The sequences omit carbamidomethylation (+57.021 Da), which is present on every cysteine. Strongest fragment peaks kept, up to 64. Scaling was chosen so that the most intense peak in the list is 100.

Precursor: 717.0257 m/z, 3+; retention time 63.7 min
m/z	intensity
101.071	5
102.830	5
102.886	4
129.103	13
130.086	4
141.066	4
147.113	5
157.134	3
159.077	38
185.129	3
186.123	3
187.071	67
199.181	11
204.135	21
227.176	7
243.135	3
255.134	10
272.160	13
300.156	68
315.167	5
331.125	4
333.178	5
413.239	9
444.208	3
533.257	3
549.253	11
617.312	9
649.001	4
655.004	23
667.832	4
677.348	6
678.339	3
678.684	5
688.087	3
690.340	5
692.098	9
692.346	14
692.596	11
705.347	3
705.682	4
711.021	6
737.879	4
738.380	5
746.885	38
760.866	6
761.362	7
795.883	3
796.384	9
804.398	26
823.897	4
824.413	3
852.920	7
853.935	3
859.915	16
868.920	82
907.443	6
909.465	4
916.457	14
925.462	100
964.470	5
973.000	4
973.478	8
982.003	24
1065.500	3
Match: DALLEDLRASTGTEKSEEGK
Probability: 99%
Chemical formula: C88H149N25O37
Calculated monoisotopic mass: 2148.0546 Da
Explained intensity: 84%
Bond coverage: 14 of 19
Annotation: y1-H2O = 129.103; y1-NH3 = 130.086; y1 = 147.113; int. AL-CO = 157.134; a2 = 159.077; int. AL = 185.129; y2-H2O = 186.123; b2 = 187.071; int. LL-CO = 199.181; y2 = 204.135; int. LL = 227.176; int. LE = 243.135; a3 = 272.160; b3 = 300.156; y3-H2O = 315.167; y3 = 333.178; b4 = 413.239; y4-H2O = 444.208; y10²⁺ = 533.257; y5 = 549.253; y17³⁺ = 617.312; y18³⁺ = 655.004; y6 = 677.348; y19³⁺ = 678.684; y13²⁺ = 690.340; p-H2O³⁺ = 711.021; y14-H2O²⁺ = 737.879; y14-H2O²⁺+i = 738.380; y14²⁺ = 746.885; y15-NH3²⁺ = 795.883; y15²⁺ = 804.398; y16-H2O²⁺ = 859.915; y16²⁺ = 868.920; y8 = 907.443; b8-NH3 = 909.465; y17-H2O²⁺ = 916.457; y17²⁺ = 925.462; y18-H2O²⁺ = 973.000; b18²⁺ = 973.478; y18²⁺ = 982.003; y10 = 1065.500

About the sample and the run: Source organism: Marchantia polymorpha. Digestion: trypsin. Data were collected with HCD fragmentation on Q Exactive.